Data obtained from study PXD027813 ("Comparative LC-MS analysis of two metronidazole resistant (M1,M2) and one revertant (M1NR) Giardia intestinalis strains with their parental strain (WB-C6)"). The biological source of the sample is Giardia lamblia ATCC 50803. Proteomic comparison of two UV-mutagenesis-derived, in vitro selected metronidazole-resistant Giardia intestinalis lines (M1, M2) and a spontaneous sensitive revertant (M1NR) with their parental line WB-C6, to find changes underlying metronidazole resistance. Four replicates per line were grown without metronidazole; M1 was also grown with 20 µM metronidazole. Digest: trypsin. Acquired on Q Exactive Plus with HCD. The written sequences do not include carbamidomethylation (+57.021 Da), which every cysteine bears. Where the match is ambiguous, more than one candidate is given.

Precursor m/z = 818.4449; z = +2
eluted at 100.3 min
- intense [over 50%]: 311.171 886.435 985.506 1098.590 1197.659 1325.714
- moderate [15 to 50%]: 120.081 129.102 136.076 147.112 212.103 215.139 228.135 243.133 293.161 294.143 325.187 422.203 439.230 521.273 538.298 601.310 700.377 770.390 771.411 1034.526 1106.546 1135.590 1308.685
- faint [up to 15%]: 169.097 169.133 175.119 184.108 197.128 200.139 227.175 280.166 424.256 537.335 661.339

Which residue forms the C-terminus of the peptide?
Arginine, symbol R.

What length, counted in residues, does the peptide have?
Length: 16 residues.

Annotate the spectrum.
* 1098.59 = y11
* 985.51 = y10
* 311.17 = b3
* 1325.71 = y13
* 886.44 = y9
* 1197.66 = y12
* 212.10 = b2
* 771.41 = y8
* 439.23 = b4
* 294.14 = b3-NH3
* 538.30 = b5
* 228.14 = int. VQ
* 422.20 = b4-NH3
* 325.19 = int. PVQ
* 521.27 = b5-NH3
* 293.16 = b3-H2O
* 601.31 = y6
* 1308.69 = y13-NH3
* 700.38 = y7
* 197.13 = int. PV
* 175.12 = y1
* 200.14 = int. VQ-CO
* 424.26 = int. PVQV
* 169.13 = int. PV-CO
* 184.11 = a2

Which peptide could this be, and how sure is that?
NPVQVLVDAVANSGPR
Est. probability: 0.99
Competing matches: -

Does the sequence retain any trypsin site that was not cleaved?
It has none.

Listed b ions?
b2, b3, b4 and b5.

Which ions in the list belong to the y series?
y1, y6, y7, y8, y9, y10, y11, y12 and y13.